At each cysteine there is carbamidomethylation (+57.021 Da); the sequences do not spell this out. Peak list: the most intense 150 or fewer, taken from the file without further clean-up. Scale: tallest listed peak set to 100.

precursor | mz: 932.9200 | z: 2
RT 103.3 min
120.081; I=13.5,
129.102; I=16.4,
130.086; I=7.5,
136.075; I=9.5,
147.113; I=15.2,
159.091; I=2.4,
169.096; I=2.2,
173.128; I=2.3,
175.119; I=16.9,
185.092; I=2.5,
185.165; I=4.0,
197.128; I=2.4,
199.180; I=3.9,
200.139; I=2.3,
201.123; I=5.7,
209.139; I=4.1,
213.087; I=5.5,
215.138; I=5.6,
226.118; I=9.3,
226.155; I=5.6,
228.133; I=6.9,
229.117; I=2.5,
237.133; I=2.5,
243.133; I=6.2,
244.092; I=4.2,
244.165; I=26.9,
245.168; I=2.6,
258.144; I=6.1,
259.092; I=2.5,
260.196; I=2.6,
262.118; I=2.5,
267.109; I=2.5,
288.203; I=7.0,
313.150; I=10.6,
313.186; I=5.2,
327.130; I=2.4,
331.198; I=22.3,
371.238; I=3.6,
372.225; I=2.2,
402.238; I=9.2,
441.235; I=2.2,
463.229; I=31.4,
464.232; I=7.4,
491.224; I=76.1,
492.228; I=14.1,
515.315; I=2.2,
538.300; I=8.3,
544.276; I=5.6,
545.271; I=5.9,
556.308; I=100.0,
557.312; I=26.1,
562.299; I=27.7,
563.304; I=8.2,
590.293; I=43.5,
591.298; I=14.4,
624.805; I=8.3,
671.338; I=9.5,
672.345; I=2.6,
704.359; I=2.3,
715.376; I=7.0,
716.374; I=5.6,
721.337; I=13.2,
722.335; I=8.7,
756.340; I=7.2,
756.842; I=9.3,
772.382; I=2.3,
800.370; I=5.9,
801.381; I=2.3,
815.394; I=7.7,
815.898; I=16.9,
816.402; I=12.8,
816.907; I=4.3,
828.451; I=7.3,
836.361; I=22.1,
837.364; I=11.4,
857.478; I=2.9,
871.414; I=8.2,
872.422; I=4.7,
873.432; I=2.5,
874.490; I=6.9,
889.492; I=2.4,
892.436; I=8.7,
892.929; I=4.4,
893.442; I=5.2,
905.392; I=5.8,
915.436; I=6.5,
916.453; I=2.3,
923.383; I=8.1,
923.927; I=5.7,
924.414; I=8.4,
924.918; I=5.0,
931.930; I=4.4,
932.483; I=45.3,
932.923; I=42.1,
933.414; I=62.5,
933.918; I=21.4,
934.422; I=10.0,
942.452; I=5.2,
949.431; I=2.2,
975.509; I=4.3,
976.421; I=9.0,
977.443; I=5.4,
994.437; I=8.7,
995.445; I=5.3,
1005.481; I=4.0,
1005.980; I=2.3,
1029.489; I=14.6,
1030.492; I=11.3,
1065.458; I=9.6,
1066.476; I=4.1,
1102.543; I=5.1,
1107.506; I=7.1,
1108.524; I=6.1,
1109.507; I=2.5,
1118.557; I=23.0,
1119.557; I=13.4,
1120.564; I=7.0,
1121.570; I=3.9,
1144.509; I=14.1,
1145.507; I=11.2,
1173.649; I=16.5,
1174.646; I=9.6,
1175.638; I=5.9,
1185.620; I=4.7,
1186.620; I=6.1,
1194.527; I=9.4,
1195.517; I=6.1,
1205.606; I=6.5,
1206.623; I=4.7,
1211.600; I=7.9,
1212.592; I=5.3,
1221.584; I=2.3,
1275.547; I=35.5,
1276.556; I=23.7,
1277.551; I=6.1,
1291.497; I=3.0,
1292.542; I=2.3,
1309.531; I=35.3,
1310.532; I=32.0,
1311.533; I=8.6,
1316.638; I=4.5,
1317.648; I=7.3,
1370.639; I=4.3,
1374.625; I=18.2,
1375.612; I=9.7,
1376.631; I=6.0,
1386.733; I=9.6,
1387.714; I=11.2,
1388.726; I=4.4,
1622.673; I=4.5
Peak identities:
147.113,y1 +K
244.165,y2 +P
331.198,y3 +S
556.308,y5 +PQ
671.338,y6 +D
800.370,y7 +E
871.414,y8 +A
942.452,y9 +A
1029.489,y10 +S
1144.509,y11 +D
1275.547,y12 +M
1374.625,y13 +V
756.340,y14++ +H
491.224,b4
590.293,b5 +V
721.337,b6 +M
836.361,b7 +D
923.383,b8 +S
994.437,b9 +A
1065.458,b10 +A
1194.527,b11 +E
1309.531,b12 +D
129.102,y1-H2O
130.086,y1-NH3
226.155,y2-H2O
313.186,y3-H2O
538.300,y5-H2O
905.392,b8-H2O
976.421,b9-H2O
197.128,a2
463.229,a4
562.299,a5
923.927,precursor-H2O++
924.414,precursor-NH3++
932.923,precursor++
185.092,internal SP
209.139,internal HV-CO
213.087,internal DP
215.138,internal LE-CO
226.118,internal PQ
237.133,internal HV
243.133,internal LE
267.109,internal EH
313.150,internal PQS
245.168,y2 iso1
464.232,a4 iso1
492.228,b4 iso1
557.312,y5 iso1
563.304,a5 iso1
591.298,b5 iso1
672.345,y6 iso1
722.335,b6 iso1
756.842,y14++ iso1
837.364,b7 iso1
872.422,y8 iso1
873.432,y8 iso2
924.918,precursor-NH3++ iso1
995.445,b9 iso1
1030.492,y10 iso1
1145.507,y11 iso1
1276.556,y12 iso1
1277.551,y12 iso2
1310.532,b12 iso1
1311.533,b12 iso2
Peptide matches:
#1 [-17.0265]-QLEHVMDSAAEDPQSPK	0.99
Modified residues: cyclisation to pyroglutamate on the N-terminus; Molecular formula: C78H121N21O30S; Theoretical neutral mass: 1863.8309 Da; Precursor mass error: -2.9 ppm; Measured neutral mass: 1863.825 Da; Residues whose order the peaks leave open: Q1-E3, P13-Q14

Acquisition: Material from Homo sapiens was analysed. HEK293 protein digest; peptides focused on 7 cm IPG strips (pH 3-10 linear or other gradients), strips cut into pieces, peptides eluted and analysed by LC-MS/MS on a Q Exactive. Protease for the digest: trypsin. Tandem mass spectra were obtained by HCD.